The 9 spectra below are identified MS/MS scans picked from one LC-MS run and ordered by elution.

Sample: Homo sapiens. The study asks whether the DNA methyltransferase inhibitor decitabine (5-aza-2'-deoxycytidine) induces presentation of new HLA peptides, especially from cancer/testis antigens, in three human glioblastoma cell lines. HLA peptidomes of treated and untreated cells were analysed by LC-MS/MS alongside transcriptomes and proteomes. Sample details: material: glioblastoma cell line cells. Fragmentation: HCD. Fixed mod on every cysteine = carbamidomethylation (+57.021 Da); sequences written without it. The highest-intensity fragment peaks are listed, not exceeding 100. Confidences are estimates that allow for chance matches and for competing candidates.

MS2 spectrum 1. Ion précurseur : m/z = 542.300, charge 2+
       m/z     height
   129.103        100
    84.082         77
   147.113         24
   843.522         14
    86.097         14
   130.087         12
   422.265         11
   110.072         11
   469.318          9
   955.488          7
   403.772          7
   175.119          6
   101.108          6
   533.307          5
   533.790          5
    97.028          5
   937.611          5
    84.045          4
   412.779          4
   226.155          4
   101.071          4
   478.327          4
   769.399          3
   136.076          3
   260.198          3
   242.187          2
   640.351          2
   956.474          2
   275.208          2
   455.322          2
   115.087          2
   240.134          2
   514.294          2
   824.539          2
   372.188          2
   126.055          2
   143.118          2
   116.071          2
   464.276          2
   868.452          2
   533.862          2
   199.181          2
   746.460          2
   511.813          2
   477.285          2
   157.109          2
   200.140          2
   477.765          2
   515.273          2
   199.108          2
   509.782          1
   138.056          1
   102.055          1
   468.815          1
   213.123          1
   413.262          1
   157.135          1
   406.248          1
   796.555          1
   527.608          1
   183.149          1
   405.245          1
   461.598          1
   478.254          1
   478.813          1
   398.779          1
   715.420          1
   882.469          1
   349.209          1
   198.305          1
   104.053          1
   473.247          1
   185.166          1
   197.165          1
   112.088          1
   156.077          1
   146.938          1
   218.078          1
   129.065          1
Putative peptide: KSVEYAMKK (prob. 99%)
Backbone bonds with an ion: 8 of 8
Protein: DNA ligase 3 (LIG3, P49916)
Neutral mass: 1082.585 Da
Fragment matches:
84.045	imm. E-H2O
84.082	imm. K-NH3
101.108	a1
102.055	imm. E
104.053	imm. M
129.103	y1-H2O
130.087	y1-NH3
136.076	imm. Y
147.113	y1
199.108	b2-NH3
275.208	y2
406.248	y3
477.285	y4
478.254	y8^2
533.790	parent-NH3^2
640.351	y5
769.399	y6
868.452	y7
955.488	y8

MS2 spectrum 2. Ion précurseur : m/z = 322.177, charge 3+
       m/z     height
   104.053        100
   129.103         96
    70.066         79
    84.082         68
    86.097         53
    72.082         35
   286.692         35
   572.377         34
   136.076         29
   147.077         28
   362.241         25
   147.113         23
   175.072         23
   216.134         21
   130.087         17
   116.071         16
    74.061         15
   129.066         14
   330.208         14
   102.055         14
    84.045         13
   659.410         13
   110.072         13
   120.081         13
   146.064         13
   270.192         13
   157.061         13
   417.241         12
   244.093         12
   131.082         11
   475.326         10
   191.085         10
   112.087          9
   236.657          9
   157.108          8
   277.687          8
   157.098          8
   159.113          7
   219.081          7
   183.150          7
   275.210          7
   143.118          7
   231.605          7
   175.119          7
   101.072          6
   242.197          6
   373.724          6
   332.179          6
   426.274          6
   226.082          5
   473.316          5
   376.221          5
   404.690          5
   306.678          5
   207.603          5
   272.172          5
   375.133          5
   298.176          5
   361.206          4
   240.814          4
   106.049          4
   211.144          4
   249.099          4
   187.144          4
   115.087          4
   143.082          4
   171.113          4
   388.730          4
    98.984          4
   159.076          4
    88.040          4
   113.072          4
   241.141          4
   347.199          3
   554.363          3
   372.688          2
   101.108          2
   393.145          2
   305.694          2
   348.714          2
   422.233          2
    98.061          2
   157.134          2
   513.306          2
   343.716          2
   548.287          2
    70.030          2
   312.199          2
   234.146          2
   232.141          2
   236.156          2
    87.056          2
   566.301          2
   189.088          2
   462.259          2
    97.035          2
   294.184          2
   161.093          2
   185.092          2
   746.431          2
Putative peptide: MSSSPLSKK (prob. 99%)
Backbone bonds with an ion: 8 of 8
Protein: Ubiquitin-like modifier-activating enzyme 1 (UBA1, P22314)
Neutral mass: 963.509 Da
Fragment matches:
70.066	imm. P
74.061	y1^2
84.082	imm. K-NH3
86.097	imm. L/I
101.108	imm. K
104.053	imm. M
129.103	y1-H2O
130.087	y1-NH3
147.077	int(SS-CO)
147.113	y1
157.061	int(SS-H2O)
157.098	int(SP-CO)
175.072	int(SS)
183.150	int(PL-CO)
185.092	int(SP)
191.085	a2
211.144	int(PL)
216.134	int(SK)
219.081	b2
275.210	y2
277.687	y5-H2O^2
286.692	y5^2
298.176	int(SPL)
330.208	y6^2
362.241	y3
373.724	y7^2
375.133	b4-H2O
393.145	b4
417.241	y8^2
426.274	int(PLSK)
475.326	y4
554.363	y5-H2O
572.377	y5
659.410	y6

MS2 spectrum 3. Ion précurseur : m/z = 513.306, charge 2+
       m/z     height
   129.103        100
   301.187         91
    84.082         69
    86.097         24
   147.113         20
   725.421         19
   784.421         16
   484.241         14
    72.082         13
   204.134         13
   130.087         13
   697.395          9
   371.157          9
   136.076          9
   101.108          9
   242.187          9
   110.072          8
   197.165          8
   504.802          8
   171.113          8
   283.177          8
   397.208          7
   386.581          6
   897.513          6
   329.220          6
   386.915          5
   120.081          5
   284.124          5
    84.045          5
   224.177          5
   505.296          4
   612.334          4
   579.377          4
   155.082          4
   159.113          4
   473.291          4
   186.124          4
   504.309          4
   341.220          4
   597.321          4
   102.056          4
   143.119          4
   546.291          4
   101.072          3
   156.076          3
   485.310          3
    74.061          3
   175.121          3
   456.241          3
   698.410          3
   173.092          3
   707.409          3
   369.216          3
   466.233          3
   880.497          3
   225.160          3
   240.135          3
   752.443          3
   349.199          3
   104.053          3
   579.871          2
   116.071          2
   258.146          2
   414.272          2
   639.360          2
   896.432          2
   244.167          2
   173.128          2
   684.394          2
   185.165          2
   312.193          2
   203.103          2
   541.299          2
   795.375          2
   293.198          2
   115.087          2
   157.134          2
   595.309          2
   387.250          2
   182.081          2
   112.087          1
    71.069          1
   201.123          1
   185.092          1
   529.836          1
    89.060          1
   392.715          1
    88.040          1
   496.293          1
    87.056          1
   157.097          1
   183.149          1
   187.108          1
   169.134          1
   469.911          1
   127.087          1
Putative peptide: KLSPDAIPGK (prob. 99%)
Backbone bonds with an ion: 8 of 9
Protein: Fatty acid synthase (FASN, P49327)
Neutral mass: 1024.597 Da
Fragment matches:
84.082	imm. K-NH3
86.097	imm. L/I
88.040	imm. D
101.108	a1
129.103	y1-H2O
130.087	y1-NH3
147.113	y1
186.124	y2-H2O
187.108	y2-NH3
204.134	y2
224.177	b2-H2O
225.160	b2-NH3
242.187	b2
283.177	y3-H2O
284.124	int(PDA)
301.187	y3
312.193	b3-NH3
329.220	b3
349.199	y7^2
371.157	int(SPDA)
392.715	y8^2
397.208	int(PDAI)
414.272	y4
485.310	y5
541.299	b5
595.309	b6-NH3
612.334	b6
697.395	y7
707.409	b7-H2O
725.421	b7
784.421	y8
897.513	y9

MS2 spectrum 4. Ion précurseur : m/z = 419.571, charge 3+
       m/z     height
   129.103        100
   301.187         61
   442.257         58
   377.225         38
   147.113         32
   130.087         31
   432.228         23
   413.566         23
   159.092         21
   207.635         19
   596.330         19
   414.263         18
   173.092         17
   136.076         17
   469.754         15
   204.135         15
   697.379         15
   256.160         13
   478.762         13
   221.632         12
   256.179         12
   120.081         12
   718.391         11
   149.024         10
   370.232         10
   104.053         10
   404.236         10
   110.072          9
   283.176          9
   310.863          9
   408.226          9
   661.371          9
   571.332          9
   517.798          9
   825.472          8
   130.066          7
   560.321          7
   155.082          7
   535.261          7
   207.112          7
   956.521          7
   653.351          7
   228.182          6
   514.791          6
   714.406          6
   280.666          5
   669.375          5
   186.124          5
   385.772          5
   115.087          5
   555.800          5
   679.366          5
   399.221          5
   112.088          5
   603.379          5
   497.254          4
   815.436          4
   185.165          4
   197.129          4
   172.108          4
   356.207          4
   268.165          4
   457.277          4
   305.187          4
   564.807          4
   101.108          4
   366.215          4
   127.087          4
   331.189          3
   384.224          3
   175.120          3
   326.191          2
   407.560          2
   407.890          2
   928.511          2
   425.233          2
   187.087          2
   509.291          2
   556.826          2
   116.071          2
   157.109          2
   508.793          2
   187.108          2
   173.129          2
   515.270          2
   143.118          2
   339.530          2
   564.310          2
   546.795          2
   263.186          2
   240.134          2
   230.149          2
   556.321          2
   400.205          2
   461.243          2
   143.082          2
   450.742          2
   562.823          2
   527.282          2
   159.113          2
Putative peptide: RVWPGTKMPGK (prob. 99%)
Backbone bonds with an ion: 9 of 10
Protein: Large ribosomal subunit protein uL3m (MRPL3, P09001)
Neutral mass: 1255.691 Da
Fragment matches:
101.108	imm. K
104.053	imm. M
112.088	imm. R-NH3
120.081	b2-NH3^2
127.087	int(PG-CO)
129.103	y1-H2O
130.087	y1-NH3
147.113	y1
155.082	int(PG)
159.092	imm. W
186.124	y2-H2O
187.108	y2-NH3
204.135	y2
221.632	b3^2
228.182	a2
230.149	int(TK)
256.179	b2
280.666	y5^2
283.176	y3-H2O
301.187	y3
331.189	y6^2
384.224	int(PGTK)
399.221	y8-H2O^2
404.236	b7-H2O^2
408.226	y8^2
413.566	parent-H2O^3
414.263	a3
425.233	b3-NH3
432.228	y4
442.257	b3
469.754	b8-H2O^2
478.762	b8^2
527.282	b9^2
546.795	b10-H2O^2
555.800	b10^2
560.321	y5
596.330	b5
661.371	y6
679.366	b6-H2O
697.379	b6
718.391	y7
815.436	y8
825.472	b7
956.521	b8

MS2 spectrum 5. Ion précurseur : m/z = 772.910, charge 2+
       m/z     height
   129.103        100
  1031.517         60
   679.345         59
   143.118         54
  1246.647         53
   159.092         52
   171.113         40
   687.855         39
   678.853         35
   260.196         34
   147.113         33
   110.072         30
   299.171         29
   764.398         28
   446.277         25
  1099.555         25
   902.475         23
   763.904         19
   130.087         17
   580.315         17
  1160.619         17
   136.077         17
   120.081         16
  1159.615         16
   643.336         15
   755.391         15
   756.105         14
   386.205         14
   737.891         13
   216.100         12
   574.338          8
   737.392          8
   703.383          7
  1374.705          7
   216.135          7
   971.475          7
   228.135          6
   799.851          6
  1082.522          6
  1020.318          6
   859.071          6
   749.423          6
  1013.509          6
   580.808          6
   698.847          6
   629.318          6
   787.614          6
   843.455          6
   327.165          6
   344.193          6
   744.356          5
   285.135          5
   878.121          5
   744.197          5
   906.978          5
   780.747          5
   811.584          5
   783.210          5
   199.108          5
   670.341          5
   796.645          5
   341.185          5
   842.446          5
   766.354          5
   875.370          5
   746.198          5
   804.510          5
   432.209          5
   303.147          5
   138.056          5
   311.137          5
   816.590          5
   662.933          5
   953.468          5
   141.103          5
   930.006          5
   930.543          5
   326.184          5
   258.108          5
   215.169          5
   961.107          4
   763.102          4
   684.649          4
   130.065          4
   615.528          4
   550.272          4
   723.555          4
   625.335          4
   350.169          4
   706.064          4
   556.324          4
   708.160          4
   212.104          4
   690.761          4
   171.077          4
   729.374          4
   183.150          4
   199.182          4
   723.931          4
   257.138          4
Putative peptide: AVQSKEQAEQWLK (prob. 99%)
Backbone bonds with an ion: 11 of 12
Protein: Actin filament-associated protein 1 (AFAP1, Q8N556)
Neutral mass: 1543.805 Da
Fragment matches:
129.103	y1-H2O
130.087	y1-NH3
143.118	a2
147.113	y1
159.092	imm. W
171.113	b2
216.100	int(QS)
216.135	int(SK)
228.135	int(VQ)
258.108	int(EQ)
260.196	y2
299.171	b3
326.184	int(QSK-H2O)
344.193	int(QSK)
386.205	b4
446.277	y3
550.272	b10^2
556.324	y4-H2O
574.338	y4
580.315	y9^2
625.335	b6-H2O
643.336	b6
678.853	y11-H2O^2
679.345	y11-NH3^2
687.855	y11^2
703.383	y5
737.392	y12^2
737.891	y12^2 13C
763.904	parent-H2O^2
764.398	parent-NH3^2
842.446	b8
902.475	y7
953.468	b9-H2O
971.475	b9
1013.509	y8-H2O
1031.517	y8
1082.522	b10-NH3
1159.615	y9
1160.619	y9 13C
1246.647	y10
1374.705	y11

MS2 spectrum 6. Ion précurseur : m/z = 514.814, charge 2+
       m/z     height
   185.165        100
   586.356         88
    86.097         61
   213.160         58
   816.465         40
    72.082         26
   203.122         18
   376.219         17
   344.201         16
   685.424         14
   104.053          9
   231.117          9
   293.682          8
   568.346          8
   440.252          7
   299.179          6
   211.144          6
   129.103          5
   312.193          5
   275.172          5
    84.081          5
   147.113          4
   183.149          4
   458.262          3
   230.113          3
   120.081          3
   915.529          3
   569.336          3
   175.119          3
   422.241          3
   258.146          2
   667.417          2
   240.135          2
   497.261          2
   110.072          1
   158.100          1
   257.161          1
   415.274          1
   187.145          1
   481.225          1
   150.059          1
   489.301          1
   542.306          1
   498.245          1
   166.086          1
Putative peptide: LVMVPLTQK (prob. 99%)
Backbone bonds with an ion: 8 of 8
Protein: Germ cell nuclear acidic protein (GCNA, Q96QF7)
Neutral mass: 1027.613 Da
Fragment matches:
72.082	imm. V
84.081	imm. K-NH3
86.097	imm. L/I
104.053	imm. M
129.103	y1-H2O
147.113	y1
183.149	int(PL-CO)
185.165	a2
203.122	int(VM-CO)
211.144	int(PL)
213.160	b2
230.113	int(TQ)
231.117	int(VM)
257.161	y2-H2O
258.146	y2-NH3
275.172	y2
293.682	y5^2
312.193	int(PLT)
344.201	b3
376.219	y3
440.252	int(PLTQ)
489.301	y4
568.346	y5-H2O
586.356	y5
667.417	y6-H2O
685.424	y6
816.465	y7
915.529	y8

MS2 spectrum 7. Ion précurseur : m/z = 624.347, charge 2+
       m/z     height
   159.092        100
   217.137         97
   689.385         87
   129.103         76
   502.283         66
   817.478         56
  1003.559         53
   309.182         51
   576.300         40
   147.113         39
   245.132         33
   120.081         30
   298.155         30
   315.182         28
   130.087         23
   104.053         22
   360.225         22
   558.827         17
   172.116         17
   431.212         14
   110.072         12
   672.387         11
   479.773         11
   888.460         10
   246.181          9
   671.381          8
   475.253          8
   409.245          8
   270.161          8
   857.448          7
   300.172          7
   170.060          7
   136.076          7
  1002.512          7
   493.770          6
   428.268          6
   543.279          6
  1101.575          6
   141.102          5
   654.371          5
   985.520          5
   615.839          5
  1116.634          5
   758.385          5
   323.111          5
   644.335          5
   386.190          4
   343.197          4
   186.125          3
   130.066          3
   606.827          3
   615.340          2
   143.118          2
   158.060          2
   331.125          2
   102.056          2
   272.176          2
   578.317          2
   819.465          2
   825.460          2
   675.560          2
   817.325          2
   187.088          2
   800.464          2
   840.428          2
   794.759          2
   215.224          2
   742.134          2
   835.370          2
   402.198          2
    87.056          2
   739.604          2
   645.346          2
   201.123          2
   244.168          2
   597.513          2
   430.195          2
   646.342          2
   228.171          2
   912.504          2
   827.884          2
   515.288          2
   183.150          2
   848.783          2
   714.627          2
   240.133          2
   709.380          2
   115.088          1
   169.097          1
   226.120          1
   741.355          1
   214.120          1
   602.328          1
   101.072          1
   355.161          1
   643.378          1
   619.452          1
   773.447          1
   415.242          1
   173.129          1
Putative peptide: MLWKITDNVK (prob. 99%)
Backbone bonds with an ion: 9 of 9
Protein: Transcription factor AP-2 gamma (TFAP2C, Q92754)
Neutral mass: 1246.679 Da
Fragment matches:
87.056	imm. N
104.053	imm. M
129.103	y1-H2O
130.087	y1-NH3
147.113	y1
159.092	imm. W
186.125	int(NV-CO)
214.120	int(NV)
217.137	a2
228.171	y2-H2O
245.132	b2
246.181	y2
272.176	int(LW-CO)
300.172	int(LW)
315.182	int(WK)
331.125	int(TDN)
343.197	y3-NH3
360.225	y3
409.245	y7^2
428.268	int(LWK)
430.195	int(TDNV)
431.212	b3
475.253	y4
493.770	y8-NH3^2
502.283	y8^2
558.827	y9^2
576.300	y5
615.340	parent-H2O^2
615.839	parent-NH3^2
671.381	y6-H2O
672.387	b5
689.385	y6
773.447	b6
817.478	y7
888.460	b7
1002.512	b8
1003.559	y8
1101.575	b9
1116.634	y9

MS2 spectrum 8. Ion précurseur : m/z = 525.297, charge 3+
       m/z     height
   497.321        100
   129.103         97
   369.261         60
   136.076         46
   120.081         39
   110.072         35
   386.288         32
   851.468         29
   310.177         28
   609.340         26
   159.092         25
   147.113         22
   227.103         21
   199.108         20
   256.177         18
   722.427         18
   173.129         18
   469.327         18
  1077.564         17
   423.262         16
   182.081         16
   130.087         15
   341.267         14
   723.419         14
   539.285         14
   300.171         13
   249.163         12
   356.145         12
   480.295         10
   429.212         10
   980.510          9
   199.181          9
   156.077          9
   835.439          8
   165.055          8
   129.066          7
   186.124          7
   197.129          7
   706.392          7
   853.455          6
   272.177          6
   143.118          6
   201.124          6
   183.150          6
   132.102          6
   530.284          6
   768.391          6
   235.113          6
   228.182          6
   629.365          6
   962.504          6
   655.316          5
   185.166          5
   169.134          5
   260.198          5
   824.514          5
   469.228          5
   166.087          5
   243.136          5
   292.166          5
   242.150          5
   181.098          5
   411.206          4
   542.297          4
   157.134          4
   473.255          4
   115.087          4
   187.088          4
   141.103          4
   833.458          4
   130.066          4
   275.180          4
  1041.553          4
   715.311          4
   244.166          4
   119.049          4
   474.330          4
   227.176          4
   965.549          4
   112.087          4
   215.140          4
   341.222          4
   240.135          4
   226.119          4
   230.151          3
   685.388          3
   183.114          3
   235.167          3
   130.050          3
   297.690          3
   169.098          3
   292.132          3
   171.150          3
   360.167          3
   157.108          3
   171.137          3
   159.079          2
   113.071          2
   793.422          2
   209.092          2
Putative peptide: RVIQPEEIWLYK (prob. 99%)
Backbone bonds with an ion: 10 of 11
Protein: Phospholipid phosphatase 4 (PLPP4, Q5VZY2)
Neutral mass: 1572.869 Da
Fragment matches:
112.087	imm. R-NH3
129.103	y1-H2O
130.087	y1-NH3
136.076	imm. Y
147.113	y1
159.092	imm. W
199.108	int(PE-CO)
209.092	int(PE-H2O)
215.140	int(EI-CO)
226.119	int(QP)
227.103	int(PE)
228.182	a2
242.150	int(IQ)
243.136	int(EI)
249.163	b4^2
256.177	b2
272.177	int(IW-CO)
292.166	y2-H2O
297.690	b5^2
300.171	int(IW)
310.177	y2
341.267	a3
356.145	int(PEE)
369.261	b3
411.206	int(EIW-H2O)
423.262	y3
429.212	int(EIW)
469.228	int(PEEI)
469.327	a4
480.295	b4-NH3
497.321	b4
530.284	y8-H2O^2
539.285	y8^2
542.297	int(EIWL)
609.340	y4
706.392	b6-NH3
722.427	y5
723.419	b6
768.391	int(PEEIWL)
833.458	y6-H2O
835.439	b7-NH3
851.468	y6
962.504	y7-H2O
965.549	b8
980.510	y7
1077.564	y8

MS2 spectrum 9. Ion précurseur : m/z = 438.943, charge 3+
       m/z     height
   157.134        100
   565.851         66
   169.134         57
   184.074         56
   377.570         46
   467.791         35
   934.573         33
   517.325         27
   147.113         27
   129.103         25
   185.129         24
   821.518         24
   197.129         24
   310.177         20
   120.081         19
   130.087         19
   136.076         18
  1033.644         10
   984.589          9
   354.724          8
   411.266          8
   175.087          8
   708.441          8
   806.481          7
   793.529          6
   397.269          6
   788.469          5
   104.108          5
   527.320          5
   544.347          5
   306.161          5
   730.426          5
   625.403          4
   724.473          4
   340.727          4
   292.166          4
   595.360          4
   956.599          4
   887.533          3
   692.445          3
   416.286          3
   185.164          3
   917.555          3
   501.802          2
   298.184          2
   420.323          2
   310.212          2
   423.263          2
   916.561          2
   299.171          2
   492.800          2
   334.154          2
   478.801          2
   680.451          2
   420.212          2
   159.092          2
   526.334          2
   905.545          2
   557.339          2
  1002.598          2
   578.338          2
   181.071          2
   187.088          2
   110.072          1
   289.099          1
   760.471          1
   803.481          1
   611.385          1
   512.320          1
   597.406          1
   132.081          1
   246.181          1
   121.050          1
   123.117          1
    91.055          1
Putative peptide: ALPVLERLIYK (prob. 99%)
Backbone bonds with an ion: 7 of 10
Protein: Probable ATP-dependent RNA helicase DDX27 (DDX27, Q96GQ7)
Neutral mass: 1313.807 Da
Fragment matches:
129.103	y1-H2O
130.087	y1-NH3
136.076	imm. Y
147.113	y1
157.134	a2
169.134	int(PV-CO)
185.129	b2
197.129	int(PV)
292.166	y2-H2O
310.177	y2
310.212	int(LPV)
377.570	y9^3
423.263	y3
467.791	y7^2
512.320	int(LERL)
517.325	y8^2
557.339	y9-NH3^2
565.851	y9^2
595.360	int(PVLER)
692.445	y5
708.441	int(PVLERL)
803.481	y6-H2O
916.561	y7-H2O
917.555	y7-NH3
934.573	y7
1033.644	y8